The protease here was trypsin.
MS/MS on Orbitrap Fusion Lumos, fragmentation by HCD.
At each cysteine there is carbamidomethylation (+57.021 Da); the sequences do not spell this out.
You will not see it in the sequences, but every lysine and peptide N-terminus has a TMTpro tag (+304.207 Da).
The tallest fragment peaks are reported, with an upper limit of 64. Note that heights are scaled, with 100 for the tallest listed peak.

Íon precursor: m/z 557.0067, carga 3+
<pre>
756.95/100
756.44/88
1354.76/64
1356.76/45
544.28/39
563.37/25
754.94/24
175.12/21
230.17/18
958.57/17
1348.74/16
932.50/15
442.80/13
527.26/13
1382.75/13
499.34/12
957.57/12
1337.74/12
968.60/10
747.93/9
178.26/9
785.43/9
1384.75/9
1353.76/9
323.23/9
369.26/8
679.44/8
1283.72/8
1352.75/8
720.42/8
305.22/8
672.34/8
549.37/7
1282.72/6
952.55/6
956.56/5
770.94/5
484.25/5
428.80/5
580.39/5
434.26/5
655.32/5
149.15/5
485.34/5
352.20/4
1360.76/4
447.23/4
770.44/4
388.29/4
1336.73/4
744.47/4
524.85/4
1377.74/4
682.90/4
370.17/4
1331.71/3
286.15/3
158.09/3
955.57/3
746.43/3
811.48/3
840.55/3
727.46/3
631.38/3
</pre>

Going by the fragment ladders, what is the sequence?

The neutral mass is 1667.998 Da for the 3+ precursor at m/z 557.0067.

y ions, from the C-terminus, starting at water plus a proton (19.018):
y1 175.12: +156.10 = R
y 447.23: +272.11 = unidentified residues
y 544.28: +97.05 = P
y 672.34: +128.06 = Q
y 785.43: +113.09 = L/I
y 932.50: +147.07 = F
The gap from the last y ion to the whole peptide (MH+) is 736.51, which corresponds to K(+304.21) with the terminal +304.21

These singly charged ions give only part of the sequence: KFLQP[272.11 Da]R. L stands for leucine or isoleucine, which have the same mass.

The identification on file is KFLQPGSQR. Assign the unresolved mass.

Gap 272.11 -> GSQ (272.112)
Peptide mass: 1667.997 Da (calculated).

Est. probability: 99%
Fragment assignments: 544.28 -> y5 | 563.37 -> b4^2 | 175.12 -> y1 | 932.50 -> y8 | 442.80 -> b2^2 | 527.26 -> y5-NH3 | 499.34 -> b3^2 | 785.43 -> y7 | 369.26 -> b1^2 | 305.22 -> intact tag | 672.34 -> y6 | 655.32 -> y6-NH3 | 447.23 -> y4 | 370.17 -> int. QPGS | 286.15 -> y2-NH3 | 158.09 -> y1-NH3